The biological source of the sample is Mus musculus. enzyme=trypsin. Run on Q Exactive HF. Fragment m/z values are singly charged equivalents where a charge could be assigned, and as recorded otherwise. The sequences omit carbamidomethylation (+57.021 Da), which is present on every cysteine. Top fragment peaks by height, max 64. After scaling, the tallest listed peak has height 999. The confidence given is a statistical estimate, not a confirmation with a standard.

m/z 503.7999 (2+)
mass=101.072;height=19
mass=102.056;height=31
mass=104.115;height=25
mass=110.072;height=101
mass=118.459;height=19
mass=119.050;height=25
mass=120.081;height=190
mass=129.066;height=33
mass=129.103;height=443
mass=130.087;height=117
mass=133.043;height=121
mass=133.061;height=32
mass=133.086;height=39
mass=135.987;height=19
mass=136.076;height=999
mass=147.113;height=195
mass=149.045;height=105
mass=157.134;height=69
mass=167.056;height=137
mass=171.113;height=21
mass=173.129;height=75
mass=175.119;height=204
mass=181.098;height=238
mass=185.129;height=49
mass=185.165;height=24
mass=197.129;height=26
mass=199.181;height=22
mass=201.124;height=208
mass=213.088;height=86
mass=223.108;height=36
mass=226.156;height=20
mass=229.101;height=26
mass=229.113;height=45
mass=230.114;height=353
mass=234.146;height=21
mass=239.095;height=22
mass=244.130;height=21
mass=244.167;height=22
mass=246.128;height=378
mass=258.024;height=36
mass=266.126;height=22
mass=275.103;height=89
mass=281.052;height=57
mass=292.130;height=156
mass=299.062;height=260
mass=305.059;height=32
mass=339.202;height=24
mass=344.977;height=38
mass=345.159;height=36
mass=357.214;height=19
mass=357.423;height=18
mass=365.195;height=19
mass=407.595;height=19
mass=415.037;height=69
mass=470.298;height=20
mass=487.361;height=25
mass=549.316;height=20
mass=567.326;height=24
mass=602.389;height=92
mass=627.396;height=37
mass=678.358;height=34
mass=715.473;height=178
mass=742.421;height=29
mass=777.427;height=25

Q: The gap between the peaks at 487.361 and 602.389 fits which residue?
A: Observed 115.028, residue mass 115.027, matched to aspartate (D).

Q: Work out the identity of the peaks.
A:
mz,ion
101.072,immonium Q
129.103,y1-H2O
130.087,y1-NH3
136.076,immonium Y
147.113,y1
275.103,b2-NH3
292.130,b2
357.214,int. IDK
470.298,int. IDKL
487.361,y4
602.389,y5
715.473,y6

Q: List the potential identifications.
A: {"YQIDKLVK": "highly likely"}